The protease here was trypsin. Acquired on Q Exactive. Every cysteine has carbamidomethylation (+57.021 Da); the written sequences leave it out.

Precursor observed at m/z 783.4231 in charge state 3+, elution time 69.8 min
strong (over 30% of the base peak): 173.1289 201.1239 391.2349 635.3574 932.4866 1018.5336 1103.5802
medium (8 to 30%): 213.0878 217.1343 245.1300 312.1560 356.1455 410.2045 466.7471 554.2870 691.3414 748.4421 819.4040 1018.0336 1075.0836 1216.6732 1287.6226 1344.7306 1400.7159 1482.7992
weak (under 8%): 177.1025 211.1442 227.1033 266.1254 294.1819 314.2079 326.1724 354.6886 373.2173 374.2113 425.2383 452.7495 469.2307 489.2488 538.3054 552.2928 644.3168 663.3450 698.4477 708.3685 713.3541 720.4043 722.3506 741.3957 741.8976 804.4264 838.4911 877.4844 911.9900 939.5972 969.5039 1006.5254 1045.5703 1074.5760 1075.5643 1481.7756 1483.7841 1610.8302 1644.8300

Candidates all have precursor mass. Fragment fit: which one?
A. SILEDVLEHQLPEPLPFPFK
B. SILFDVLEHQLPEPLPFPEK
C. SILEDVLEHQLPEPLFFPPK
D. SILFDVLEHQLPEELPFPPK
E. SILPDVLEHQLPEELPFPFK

E, that is, SILPDVLEHQLPEELPFPFK. The b and y ion matches total 9 for A, 4 for B, 6 for C, 4 for D and 20 for E.

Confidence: 99%
Annotated peaks:
a2	173.13
b2	201.12
internal LP	211.14
internal PD	213.09
internal PF-CO	217.13
internal PE	227.10
internal PF	245.13
internal HQ	266.13
y2	294.18
internal PDV	312.16
b3	314.21
internal LPD	326.17
internal PEE	356.15
y3-NH3	374.21
y3	391.23
internal LPDV	425.24
internal LPEE	469.23
internal PFPF	489.25
y4	538.31
y9++	552.29
internal PDVLE	554.29
y5	635.36
internal PDVLEH	691.34
internal PEELPF	713.35
y12++	741.40
y12++ 13C	741.90
y6	748.44
y7	877.48
y15++	911.99
y16++	969.50
y8	1006.53
y17++	1018.03
y17++ 13C	1018.53
y18++	1074.58
y18++ 13C	1075.08
y9	1103.58
y10	1216.67
y11	1344.73
y12	1481.78
y13	1610.83